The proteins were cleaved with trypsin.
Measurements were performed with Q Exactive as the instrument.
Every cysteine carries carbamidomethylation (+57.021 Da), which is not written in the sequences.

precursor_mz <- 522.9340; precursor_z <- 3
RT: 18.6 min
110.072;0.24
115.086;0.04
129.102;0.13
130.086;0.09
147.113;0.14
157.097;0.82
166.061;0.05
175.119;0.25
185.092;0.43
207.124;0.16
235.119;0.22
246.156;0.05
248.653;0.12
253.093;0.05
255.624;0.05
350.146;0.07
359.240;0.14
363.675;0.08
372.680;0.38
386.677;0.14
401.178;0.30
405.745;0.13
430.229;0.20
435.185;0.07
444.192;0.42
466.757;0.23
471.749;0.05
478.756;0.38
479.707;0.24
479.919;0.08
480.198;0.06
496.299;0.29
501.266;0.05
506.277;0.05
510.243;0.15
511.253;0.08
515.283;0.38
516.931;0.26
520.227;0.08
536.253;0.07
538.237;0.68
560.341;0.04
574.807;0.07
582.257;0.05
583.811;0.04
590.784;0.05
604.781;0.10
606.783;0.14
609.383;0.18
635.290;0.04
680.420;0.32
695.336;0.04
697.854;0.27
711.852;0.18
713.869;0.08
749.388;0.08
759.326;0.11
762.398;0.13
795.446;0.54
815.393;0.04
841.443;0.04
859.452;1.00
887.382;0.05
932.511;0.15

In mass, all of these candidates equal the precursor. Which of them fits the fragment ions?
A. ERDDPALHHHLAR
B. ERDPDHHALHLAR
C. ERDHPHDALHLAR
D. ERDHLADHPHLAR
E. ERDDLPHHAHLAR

The answer is C, ERDHPHDALHLAR.

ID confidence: 99%
Identified fragments: 110.072 is imm. H; 175.119 is y1; 207.124 is internal HP-CO; 235.119 is internal HP; 246.156 is y2; 248.653 is y4++; 253.093 is internal DH; 350.146 is internal DHP; 359.240 is y3; 386.677 is b6++; 401.178 is b3; 435.185 is b7-H2O++; 444.192 is b7++; 466.757 is y8++; 479.707 is b8++; 479.919 is y12+++; 496.299 is y4; 506.277 is y9-H2O++; 510.243 is a4; 515.283 is y9++; 516.931 is precursor-H2O+++; 520.227 is b4-H2O; 536.253 is b9++; 538.237 is b4; 574.807 is y10-H2O++; 583.811 is y10++; 604.781 is b10++; 609.383 is y5; 635.290 is b5; 680.420 is y6; 795.446 is y7; 887.382 is b7; 932.511 is y8